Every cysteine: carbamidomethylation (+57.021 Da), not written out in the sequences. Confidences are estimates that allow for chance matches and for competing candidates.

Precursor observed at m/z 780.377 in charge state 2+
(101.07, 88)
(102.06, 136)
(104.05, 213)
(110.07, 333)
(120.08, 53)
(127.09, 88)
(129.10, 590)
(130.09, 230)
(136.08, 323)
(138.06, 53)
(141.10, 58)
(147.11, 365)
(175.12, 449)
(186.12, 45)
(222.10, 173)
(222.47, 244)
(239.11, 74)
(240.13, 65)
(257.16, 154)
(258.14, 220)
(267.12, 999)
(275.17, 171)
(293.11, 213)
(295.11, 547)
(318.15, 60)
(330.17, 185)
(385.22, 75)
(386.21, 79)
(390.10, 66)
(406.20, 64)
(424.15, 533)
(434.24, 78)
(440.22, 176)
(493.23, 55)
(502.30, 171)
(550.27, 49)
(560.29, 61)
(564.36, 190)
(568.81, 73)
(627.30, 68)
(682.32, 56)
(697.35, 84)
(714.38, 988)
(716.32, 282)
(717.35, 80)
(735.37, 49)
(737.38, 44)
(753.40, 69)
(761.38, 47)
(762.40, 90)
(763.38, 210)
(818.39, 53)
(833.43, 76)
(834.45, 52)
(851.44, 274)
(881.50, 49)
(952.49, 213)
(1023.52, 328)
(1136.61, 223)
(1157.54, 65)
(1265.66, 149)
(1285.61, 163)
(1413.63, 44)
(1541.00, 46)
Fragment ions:
| m/z | ion |
|---|---|
| 147.11 | y1 |
| 275.17 | y2 |
| 502.30 | y4 |
| 714.38 | y6 |
| 851.44 | y7 |
| 952.49 | y8 |
| 1023.52 | y9 |
| 1136.61 | y10 |
| 568.81 | y10++ |
| 1265.66 | y11 |
| 295.11 | b2 |
| 424.15 | b3 |
| 1157.54 | b10 |
| 1285.61 | b11 |
| 1413.63 | b12 |
| 129.10 | y1-H2O |
| 130.09 | y1-NH3 |
| 257.16 | y2-H2O |
| 258.14 | y2-NH3 |
| 386.21 | y3-NH3 |
| 697.35 | y6-NH3 |
| 833.43 | y7-H2O |
| 560.29 | y10-NH3++ |
| 267.12 | a2 |
| 239.11 | TH internal |
| 293.11 | YE internal |
| 406.20 | YEL internal |
| 440.22 | PDVQ internal |
| 101.07 | imm(Q) |
| 102.06 | imm(E) |
| 104.05 | imm(M) |
| 110.07 | imm(H) |
| 136.08 | imm(Y) |
Suggested sequence: MYELATHPDVQQK - very high
Modified residues: none
Formula: C68H106N18O22S
Backbone bonds with an ion: 10 of 12
Neutral mass: 1558.739 Da

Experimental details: The sample is from Homo sapiens. The sample: material: liver tissue; method: LC-MS/MS, Q Exactive HF. Fragmentation type: HCD.